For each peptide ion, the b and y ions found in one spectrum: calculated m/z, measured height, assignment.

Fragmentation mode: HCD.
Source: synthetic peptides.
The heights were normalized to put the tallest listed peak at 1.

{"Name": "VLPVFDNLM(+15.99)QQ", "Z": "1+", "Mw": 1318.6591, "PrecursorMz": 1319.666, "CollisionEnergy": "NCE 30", "mzs": [147.076,213.160,275.135,310.213,409.281,422.170,535.254,649.297,764.324,785.419,898.503,911.393,1045.539,1107.514,1220.598], "intensities": [0.10,0.15,0.43,0.30,0.18,1.00,0.20,0.13,0.09,0.45,0.42,0.18,0.20,0.68,0.08], "annotation": ["y1","b2","y2","b3","b4","y3","y4","y5","y6","b7","b8","y7","b9","y9","y10"]}

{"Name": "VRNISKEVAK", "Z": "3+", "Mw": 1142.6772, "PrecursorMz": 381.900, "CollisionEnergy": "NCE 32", "mzs": [147.113,218.150,256.177,317.218,370.220,414.240,446.261,463.775,483.304,499.293,522.812,570.336,574.356,661.388,698.431,827.473], "intensities": [1.00,0.32,0.12,0.15,0.49,0.19,0.17,0.20,0.29,0.06,0.04,0.32,0.10,0.08,0.12,0.07], "annotation": ["y1","y2","b2","y3","b3","b7++","y4","b8++","b4","b9++","y9++","b5","y5","y6","b6","b7"]}

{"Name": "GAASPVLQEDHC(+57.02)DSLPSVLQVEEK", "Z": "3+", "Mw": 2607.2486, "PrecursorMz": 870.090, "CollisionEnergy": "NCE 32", "mzs": [129.066,147.113,200.103,276.155,287.135,384.188,405.198,483.256,504.266,514.785,632.325,745.409,820.901,844.477,931.509,942.936,1006.965,1028.562,1063.507,1113.041,1141.646,1161.568,1205.084,1228.678,1343.705,1503.736,1640.795,1755.822], "intensities": [0.33,0.08,0.45,0.17,0.35,0.03,0.13,0.05,0.26,0.33,0.21,0.34,0.07,0.07,0.18,0.04,0.07,1.00,0.15,0.05,0.07,0.48,0.06,0.09,0.06,0.05,0.04,0.04], "annotation": ["b2","y1","b3","y2","b4","b5","y3","b6","y4","y9++","y5","y6","y14++","y7","y8","y16++","y17++","y9","y18++","y19++","y10","y20++","y21++","y11","y12","y13","y14","y15"]}

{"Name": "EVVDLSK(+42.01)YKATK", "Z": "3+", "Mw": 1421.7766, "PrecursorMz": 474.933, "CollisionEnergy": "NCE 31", "mzs": [147.113,229.118,248.160,319.198,328.187,390.734,434.250,447.293,490.792,548.306,597.840,610.356,780.461,867.493,980.578,1095.604], "intensities": [0.13,0.23,0.10,0.14,0.03,0.09,0.61,0.10,0.58,1.00,0.38,0.29,0.18,0.53,0.08,0.06], "annotation": ["y1","b2","y2","y3","b3","y6++","y7++","y4","y8++","y9++","y10++","y5","y6","y7","y8","y9"]}

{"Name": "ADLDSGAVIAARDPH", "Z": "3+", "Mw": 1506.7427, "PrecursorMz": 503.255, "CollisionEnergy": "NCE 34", "mzs": [156.077,187.071,253.130,300.155,368.156,390.212,415.182,439.746,475.264,503.775,524.258,547.291,559.236,595.295,604.805,661.347,666.332,779.416,878.484,949.521,1006.543,1093.575,1208.602], "intensities": [0.52,0.28,1.00,0.06,0.02,0.03,0.03,0.03,0.02,0.04,0.05,0.07,0.02,0.19,0.11,0.03,0.50,0.53,0.20,0.04,0.06,0.03,0.02], "annotation": ["y1","b2","y2","b3","y3","y7++","b4","y8++","y9++","y10++","y4","y11++","b6","y5","y12++","y13++","y6","y7","y8","y9","y10","y11","y12"]}

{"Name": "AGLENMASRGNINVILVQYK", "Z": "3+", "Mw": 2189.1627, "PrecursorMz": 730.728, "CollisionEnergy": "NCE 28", "mzs": [129.066,147.113,242.150,310.176,371.193,438.235,485.235,537.303,551.259,607.801,616.276,650.387,664.822,708.920,714.357,752.436,763.471,787.954,853.475,862.540,910.496,975.017,976.583,1031.559,1060.070,1101.511], "intensities": [0.04,0.17,0.32,0.32,0.16,0.27,0.11,0.39,0.19,0.11,0.06,0.60,0.24,0.03,0.24,0.32,0.87,0.99,0.45,0.27,1.00,0.71,0.45,0.06,0.04,0.19], "annotation": ["b2","y1","b3","y2","b4","y3","b5","y4","b11++","b12++","b6","y5","b13++","y12++","b14++","y13++","y6","y14++","y15++","y7","y16++","y17++","y8","y18++","y19++","b11"]}

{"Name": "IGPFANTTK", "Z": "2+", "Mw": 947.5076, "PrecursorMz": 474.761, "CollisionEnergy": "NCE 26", "mzs": [147.113,171.113,389.708,418.219,463.251,534.288,681.357,778.409,835.431], "intensities": [0.02,0.06,1.00,0.17,0.02,0.11,0.15,0.14,0.32], "annotation": ["y1","b2","y7++","y8++","y4","y5","y6","y7","y8"]}

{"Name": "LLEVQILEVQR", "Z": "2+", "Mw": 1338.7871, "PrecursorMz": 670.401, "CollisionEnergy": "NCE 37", "mzs": [175.119,227.175,303.178,356.218,402.246,455.286,531.289,583.345,644.373,696.429,757.457,885.515,984.584,1113.626,1226.710], "intensities": [0.26,1.00,0.13,0.50,0.31,0.07,0.32,0.08,0.59,0.01,0.47,0.54,0.35,0.35,0.03], "annotation": ["y1","b2","y2","b3","y3","b4","y4","b5","y5","b6","y6","y7","y8","y9","y10"]}